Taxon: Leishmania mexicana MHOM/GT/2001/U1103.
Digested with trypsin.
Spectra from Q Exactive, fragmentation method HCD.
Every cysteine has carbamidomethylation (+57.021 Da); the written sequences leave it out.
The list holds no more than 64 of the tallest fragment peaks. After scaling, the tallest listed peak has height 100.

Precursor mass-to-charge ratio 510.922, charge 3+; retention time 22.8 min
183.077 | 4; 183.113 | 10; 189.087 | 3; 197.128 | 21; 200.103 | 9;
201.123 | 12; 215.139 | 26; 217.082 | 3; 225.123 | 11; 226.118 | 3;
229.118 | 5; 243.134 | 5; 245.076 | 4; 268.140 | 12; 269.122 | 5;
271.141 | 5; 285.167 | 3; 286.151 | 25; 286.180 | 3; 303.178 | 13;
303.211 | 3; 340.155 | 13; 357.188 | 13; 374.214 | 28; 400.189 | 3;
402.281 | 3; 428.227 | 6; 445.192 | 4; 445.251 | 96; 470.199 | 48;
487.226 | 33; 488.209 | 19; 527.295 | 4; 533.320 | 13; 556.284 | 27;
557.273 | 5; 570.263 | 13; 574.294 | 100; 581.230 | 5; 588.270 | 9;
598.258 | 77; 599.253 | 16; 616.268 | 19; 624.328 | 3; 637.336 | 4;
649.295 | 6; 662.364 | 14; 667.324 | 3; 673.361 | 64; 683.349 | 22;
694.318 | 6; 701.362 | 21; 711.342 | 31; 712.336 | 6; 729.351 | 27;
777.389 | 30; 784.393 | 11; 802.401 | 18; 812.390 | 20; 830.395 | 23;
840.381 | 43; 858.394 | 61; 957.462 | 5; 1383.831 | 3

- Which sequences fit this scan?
  ESDRQLEVEAAQR
Confidence in the match: 99%

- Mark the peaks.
  a2	189.09
int AQ	200.10
int EV-CO	201.12
b2	217.08
int EV	229.12
int AAQ	271.14
y2-H2O	285.17
y2-NH3	286.15
y2	303.18
y3-NH3	357.19
y3	374.21
y4-NH3	428.23
y4	445.25
b4-H2O	470.20
int SDRQ	487.23
b4	488.21
int RQLE	527.30
y5-H2O	556.28
y5-NH3	557.27
y5	574.29
a5	588.27
b5-H2O	598.26
b5	616.27
y6	673.36
y12 2+	701.36
b6-H2O	711.34
b6	729.35
y7-H2O	784.39
y7	802.40
a7	830.40
b7-H2O	840.38
b7	858.39
b8	957.46
Likely co-fragmented peptide: ELDEMVRK (2+, m/z 510.26): b2 243.13, y2 303.21, y3 402.28, y4 533.32, y5 662.36, y6 777.39